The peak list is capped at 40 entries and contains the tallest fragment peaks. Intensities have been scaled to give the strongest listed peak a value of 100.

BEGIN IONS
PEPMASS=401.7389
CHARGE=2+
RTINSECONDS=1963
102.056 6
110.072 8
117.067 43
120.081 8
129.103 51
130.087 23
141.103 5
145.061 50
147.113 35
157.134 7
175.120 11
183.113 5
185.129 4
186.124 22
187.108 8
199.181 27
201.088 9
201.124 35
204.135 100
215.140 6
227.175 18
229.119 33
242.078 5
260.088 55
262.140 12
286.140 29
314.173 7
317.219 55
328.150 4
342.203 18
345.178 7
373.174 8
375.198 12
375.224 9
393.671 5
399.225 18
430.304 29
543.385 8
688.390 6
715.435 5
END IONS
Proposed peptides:
  SGDILIGK, 0.99
Error: +4.5 ppm | Backbone bonds with an ion: 7 of 7 | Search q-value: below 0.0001
Fragment matches:
204.135  y2+
260.088  b3+
317.219  y3+
129.103  y1-H2O+
145.061  b2+
117.067  a2+
147.113  y1+
201.124  internal-DI-CO
229.119  internal-DI
286.140  internal-GDI
430.304  y4+
199.181  internal-IL-CO
130.087  y1-NH3+
186.124  y2-H2O+
342.203  internal-DIL
227.175  internal-IL
399.225  internal-GDIL
373.174  b4+
543.385  y5+
187.108  y2-NH3+
345.178  a4+
715.435  y7+
242.078  b3-H2O+

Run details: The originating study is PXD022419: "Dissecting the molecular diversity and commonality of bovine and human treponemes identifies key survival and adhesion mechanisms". Experimental condition: material: cell pellet. Protein digestion was performed with trypsin. The mass spectrometer was Q Exactive.